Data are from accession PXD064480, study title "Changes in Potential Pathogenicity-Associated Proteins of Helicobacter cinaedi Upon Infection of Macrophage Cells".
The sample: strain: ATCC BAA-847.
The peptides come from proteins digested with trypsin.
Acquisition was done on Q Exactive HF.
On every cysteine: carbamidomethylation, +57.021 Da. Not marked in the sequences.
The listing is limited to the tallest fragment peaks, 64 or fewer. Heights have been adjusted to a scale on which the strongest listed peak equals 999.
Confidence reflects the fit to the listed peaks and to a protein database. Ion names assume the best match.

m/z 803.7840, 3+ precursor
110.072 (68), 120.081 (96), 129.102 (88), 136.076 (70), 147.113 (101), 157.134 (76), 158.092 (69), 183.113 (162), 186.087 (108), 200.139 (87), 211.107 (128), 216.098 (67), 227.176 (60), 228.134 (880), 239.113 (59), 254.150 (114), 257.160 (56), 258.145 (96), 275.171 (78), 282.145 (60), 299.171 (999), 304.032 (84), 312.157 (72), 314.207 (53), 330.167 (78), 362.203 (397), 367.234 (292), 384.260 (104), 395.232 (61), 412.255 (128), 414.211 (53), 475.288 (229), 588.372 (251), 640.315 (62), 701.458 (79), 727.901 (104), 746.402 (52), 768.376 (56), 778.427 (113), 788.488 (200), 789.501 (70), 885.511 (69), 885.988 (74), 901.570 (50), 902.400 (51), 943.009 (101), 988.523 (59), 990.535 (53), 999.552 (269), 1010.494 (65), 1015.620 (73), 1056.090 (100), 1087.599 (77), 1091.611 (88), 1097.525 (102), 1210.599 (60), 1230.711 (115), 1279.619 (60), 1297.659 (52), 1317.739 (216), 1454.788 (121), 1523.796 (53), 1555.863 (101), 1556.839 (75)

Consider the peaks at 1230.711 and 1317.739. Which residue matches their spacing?
A residue mass of 87.032, that of serine (S), matches the observed gap of 87.028.

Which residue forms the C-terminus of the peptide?
Lysine (K)

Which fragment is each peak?
mz,ion
110.07,imm(H)
129.10,y1-18
147.11,y1
158.09,NA-28 internal
186.09,NA internal
200.14,a2
211.11,b2-17
216.10,SQ internal
227.18,IL internal
228.13,b2
239.11,TH internal
257.16,y2-18
258.15,y2-17
275.17,y2
282.15,b3-17
299.17,b3
312.16,LDT-18 internal
314.21,LSI internal
330.17,LDT internal
362.20,y3
384.26,a4
395.23,b4-17
412.26,b4
475.29,y4
588.37,y5
701.46,y6
727.90,y13^2+
778.43,y14^2+
788.49,y7
901.57,y8
943.01,y17^2+
990.54,y18-18^2+
999.55,y18^2+
1015.62,y9
1056.09,y19^2+
1091.61,y20^2+
1230.71,y11
1317.74,y12
1454.79,y13

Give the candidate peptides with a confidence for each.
{"INAILDTITHSSQNLSILLSQK": "99%"}

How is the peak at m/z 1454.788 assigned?
m/z 1454.788, ion y13, the last 13 residues (HSSQNLSILLSQK), charge 1+.

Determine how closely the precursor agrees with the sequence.
Referenced to the computed m/z of 803.7831, the error is +1.1 ppm.